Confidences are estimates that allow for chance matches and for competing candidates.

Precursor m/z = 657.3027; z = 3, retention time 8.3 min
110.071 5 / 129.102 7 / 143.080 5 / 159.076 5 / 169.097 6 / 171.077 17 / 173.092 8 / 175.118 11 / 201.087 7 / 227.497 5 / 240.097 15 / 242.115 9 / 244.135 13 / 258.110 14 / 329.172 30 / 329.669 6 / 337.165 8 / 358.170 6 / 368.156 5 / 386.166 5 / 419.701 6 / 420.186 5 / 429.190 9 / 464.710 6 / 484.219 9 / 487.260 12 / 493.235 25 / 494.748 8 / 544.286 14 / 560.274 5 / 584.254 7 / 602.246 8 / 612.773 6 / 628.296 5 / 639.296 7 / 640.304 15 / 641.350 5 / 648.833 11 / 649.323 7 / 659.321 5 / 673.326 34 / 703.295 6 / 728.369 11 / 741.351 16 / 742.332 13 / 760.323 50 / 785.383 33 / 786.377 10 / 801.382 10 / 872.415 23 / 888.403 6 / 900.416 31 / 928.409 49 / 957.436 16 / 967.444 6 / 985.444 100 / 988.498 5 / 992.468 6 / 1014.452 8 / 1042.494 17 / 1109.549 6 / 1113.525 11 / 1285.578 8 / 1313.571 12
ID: SGDRGETGPAGP(+15.99)SGAP(+15.99)GPAGSR 75%; another sequence or form 25%
Measured neutral mass: 1968.886 Da
Peak identities:
internal GP(+15.99)-CO 143.080
internal TG 159.076
internal PA 169.097
internal GP(+15.99) 171.077
internal P(+15.99)S-CO 173.092
y1 175.118
internal P(+15.99)S 201.087
internal GP(+15.99)S-H2O 240.097
internal AGP(+15.99) 242.115
y5 2+ 244.135
internal GP(+15.99)S 258.110
y7 2+ 329.172
b9-H2O 2+ 420.186
b9 2+ 429.190
b10 2+ 464.710
b11-H2O 2+ 484.219
y5 487.260
y11 2+ 493.235
y6 544.286
b13-H2O 2+ 584.254
b6 602.246
b14-H2O 2+ 612.773
y21 3+ 628.296
y7-NH3 640.304
b7 703.295
y8 728.369
b17 2+ 742.332
b8 760.323
y9 785.383
y10 872.415
a10 900.416
b10 928.409
a11 957.436
y11-H2O 967.444
b11 985.444
y12 1042.494
y13 1113.525
a15 1285.578
b15 1313.571

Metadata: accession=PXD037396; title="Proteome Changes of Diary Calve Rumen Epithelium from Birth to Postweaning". This sample is of Bos taurus origin. Recorded for this sample: strain: Holstein; material: rumen epithelium. Proteolysis: trypsin. For these measurements the instrument was Q Exactive HF and fragmentation was done by HCD.